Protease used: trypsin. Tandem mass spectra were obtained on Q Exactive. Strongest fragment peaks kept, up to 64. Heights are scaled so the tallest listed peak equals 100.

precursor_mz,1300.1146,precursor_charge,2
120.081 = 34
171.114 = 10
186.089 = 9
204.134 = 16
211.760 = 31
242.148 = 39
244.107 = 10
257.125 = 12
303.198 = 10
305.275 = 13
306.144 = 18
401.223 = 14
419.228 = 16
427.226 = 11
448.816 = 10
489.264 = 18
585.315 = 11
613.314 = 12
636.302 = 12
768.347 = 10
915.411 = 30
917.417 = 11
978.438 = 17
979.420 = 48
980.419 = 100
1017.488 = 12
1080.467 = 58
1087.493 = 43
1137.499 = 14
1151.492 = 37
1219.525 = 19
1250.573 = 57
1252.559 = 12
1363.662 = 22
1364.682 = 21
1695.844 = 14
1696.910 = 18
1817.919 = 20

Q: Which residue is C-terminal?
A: Lysine, K.

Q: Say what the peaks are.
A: 120.08: Imm-F, 171.11: int. VA, 186.09: int. QG, 204.13: y2, 242.15: b2, 244.11: int. GW, 257.13: int. QQ, 303.20: y3, 427.23: b4, 489.26: y5, 585.32: a5, 613.31: b5, 636.30: y6, 979.42: y9, 1080.47: y10, 1137.50: b9, 1151.49: y11, 1219.53: b10-NH3, 1250.57: y12, 1363.66: y13

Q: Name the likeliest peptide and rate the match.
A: IQQGWFDFDVIVATPDMM[+15.9949]GEVGK
P(correct): 0.95

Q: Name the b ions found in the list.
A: b2, b4, b5 and b9.

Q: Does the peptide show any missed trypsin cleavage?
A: None.